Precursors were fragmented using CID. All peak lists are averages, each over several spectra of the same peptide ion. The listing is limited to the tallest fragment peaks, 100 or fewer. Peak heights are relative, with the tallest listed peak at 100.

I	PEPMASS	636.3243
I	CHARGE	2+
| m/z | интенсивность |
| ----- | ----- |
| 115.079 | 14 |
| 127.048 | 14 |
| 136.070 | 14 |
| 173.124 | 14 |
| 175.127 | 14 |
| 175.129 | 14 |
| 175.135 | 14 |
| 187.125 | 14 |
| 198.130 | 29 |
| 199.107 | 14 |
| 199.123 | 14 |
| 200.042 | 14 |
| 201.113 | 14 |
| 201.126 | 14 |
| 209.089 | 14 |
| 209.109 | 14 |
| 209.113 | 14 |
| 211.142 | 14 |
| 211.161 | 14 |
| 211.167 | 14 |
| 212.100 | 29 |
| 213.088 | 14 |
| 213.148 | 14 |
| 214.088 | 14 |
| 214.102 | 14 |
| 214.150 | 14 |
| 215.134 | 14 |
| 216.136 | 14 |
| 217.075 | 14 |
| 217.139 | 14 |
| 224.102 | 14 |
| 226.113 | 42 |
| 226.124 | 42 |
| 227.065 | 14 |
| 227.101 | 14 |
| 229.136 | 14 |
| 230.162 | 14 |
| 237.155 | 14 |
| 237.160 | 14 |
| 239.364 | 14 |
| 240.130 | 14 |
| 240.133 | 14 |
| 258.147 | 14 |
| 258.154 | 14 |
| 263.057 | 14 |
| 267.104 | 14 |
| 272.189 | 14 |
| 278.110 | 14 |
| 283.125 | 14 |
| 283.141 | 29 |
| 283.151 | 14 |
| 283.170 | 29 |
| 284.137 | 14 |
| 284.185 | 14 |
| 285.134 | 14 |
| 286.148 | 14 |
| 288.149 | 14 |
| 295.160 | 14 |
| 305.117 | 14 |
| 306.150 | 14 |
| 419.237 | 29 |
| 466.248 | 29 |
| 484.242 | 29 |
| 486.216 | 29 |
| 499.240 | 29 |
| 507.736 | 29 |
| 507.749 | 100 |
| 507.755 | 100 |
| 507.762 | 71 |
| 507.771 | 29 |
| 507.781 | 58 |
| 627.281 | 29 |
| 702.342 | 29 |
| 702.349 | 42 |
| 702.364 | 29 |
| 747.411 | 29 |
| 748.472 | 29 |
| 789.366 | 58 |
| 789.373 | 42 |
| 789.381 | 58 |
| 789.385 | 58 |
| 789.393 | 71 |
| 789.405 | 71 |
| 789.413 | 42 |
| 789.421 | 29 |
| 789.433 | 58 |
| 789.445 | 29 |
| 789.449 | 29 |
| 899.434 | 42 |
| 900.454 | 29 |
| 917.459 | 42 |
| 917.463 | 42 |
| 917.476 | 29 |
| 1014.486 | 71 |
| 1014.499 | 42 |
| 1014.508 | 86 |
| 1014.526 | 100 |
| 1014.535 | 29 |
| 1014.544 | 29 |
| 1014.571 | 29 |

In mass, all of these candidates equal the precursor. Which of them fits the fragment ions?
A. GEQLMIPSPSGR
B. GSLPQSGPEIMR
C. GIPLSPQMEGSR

B = GSLPQSGPEIMR.

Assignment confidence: firm, 99%
Ion assignments: 127.048 b2-H2O; 240.133 b3-H2O; 258.147 b3; 288.149 y2-H2O; 419.237 y3; 499.240 y9-NH3^2; 507.755 y9^2; 702.364 y6; 789.393 y7; 899.434 y8-H2O; 917.459 y8; 1014.508 y9